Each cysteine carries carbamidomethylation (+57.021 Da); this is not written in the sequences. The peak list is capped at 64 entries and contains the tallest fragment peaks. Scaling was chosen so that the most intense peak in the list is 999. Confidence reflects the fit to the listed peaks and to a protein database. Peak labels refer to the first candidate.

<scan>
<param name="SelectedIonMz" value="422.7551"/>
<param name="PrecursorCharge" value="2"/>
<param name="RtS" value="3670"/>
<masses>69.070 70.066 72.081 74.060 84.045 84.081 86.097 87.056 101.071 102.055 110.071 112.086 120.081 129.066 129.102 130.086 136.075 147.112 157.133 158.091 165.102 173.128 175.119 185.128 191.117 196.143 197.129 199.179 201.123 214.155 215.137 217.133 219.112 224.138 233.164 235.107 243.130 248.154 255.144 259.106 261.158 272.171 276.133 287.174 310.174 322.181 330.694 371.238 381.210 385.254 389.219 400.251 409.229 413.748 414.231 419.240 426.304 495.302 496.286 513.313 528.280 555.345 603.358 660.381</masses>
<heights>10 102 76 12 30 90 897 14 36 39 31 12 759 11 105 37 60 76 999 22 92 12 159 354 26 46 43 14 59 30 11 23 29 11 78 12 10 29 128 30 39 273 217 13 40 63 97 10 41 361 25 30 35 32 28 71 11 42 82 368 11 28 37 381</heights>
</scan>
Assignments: a2 = 157.133, immonium L/I = 86.097, immonium F = 120.081, y5 = 660.381, y4 = 513.313, y3 = 385.254, b2 = 185.128, y2 = 272.171, int FQ = 276.133, y1 = 175.119, y2-NH3 = 255.144, immonium P = 70.066, y5++ = 330.694, y4-NH3 = 496.286, int LF-CO = 233.164, y5-NH3++ = 322.181, y4-H2O = 495.302, int LF = 261.158, immonium Q = 101.071, precursor-H2O++ = 413.748, immonium Q-NH3 = 84.045, int LFQ = 389.219, y1-NH3 = 158.091, immonium R-NH3 = 112.086
Proposed sequence: ALFQIPR, probability 99%
PTMs: none
Calculated mass: 843.4967 Da
Precursor error: -1.2 ppm
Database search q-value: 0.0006
Stretches of unproven order: A1-L2

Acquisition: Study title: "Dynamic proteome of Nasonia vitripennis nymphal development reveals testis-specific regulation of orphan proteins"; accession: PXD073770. Material from Nasonia vitripennis was analysed. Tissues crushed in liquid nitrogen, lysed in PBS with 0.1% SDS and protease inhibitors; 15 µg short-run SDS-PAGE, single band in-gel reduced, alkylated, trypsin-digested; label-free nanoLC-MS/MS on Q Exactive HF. Proteolysis was carried out with trypsin. Note that the instrument was Q Exactive HF.